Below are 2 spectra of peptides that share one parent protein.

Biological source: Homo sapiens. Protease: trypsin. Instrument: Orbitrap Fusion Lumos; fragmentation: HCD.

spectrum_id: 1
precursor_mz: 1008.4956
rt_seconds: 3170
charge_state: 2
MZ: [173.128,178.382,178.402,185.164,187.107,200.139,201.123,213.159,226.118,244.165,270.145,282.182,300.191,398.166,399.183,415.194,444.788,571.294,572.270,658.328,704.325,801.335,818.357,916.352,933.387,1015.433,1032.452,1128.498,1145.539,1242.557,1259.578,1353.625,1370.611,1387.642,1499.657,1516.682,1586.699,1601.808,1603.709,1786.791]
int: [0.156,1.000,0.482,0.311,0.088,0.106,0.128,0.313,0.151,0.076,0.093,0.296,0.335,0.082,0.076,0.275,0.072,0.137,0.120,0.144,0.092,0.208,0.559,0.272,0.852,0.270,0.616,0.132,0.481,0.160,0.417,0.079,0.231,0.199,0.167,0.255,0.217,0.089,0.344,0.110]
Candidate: LVSLSEQNLVDC(+57.02)SRPQGN, probability 99%
Ions assigned:
mz,ion
415.194,y4
571.294,y5
658.328,y6
818.357,y7
933.387,y8
1032.452,y9
1145.539,y10
1259.578,y11
1387.642,y12
1516.682,y13
1603.709,y14
213.159,b2
300.191,b3
1601.808,b14
398.166,y4-NH3
801.335,y7-NH3
916.352,y8-NH3
1015.433,y9-NH3
1128.498,y10-NH3
1242.557,y11-NH3
1370.611,y12-NH3
1499.657,y13-NH3
1586.699,y14-NH3
1786.791,y16-NH3
282.182,b3-H2O
185.164,a2
173.128,internal SL-CO
187.107,internal VS
201.123,internal SL
226.118,internal PQ

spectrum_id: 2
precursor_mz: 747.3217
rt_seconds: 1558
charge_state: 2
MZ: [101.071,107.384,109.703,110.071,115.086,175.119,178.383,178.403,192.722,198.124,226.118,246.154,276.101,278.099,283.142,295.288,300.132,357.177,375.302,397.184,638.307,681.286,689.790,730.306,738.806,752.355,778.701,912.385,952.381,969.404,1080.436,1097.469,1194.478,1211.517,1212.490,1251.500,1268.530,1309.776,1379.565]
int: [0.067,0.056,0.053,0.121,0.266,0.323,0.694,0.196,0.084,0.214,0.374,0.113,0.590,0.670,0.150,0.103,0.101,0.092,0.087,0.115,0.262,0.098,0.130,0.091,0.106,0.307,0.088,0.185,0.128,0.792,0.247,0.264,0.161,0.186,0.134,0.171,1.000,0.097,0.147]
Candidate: PQGNQGC(+57.02)NGGFMAR, probability 99%
Ions assigned:
mz,ion
175.119,y1
246.154,y2
638.307,y6
752.355,y7
912.385,y8
969.404,y9
1097.469,y10
1211.517,y11
1268.530,y12
226.118,b2
283.142,b3
397.184,b4
1080.436,y10-NH3
1194.478,y11-NH3
1251.500,y12-NH3
1379.565,y13-NH3
952.381,b10-H2O
198.124,a2
738.806,precursor-NH3++
300.132,internal QGN
101.071,Imm-Q

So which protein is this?
Cathepsin L2 (CTSV, O60911).

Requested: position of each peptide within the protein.
LVSLSEQNLVDCSRPQGN (158-175), PQGNQGCNGGFMAR (172-185).

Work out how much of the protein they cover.
Coverage by residue: 28 of 334 (8%).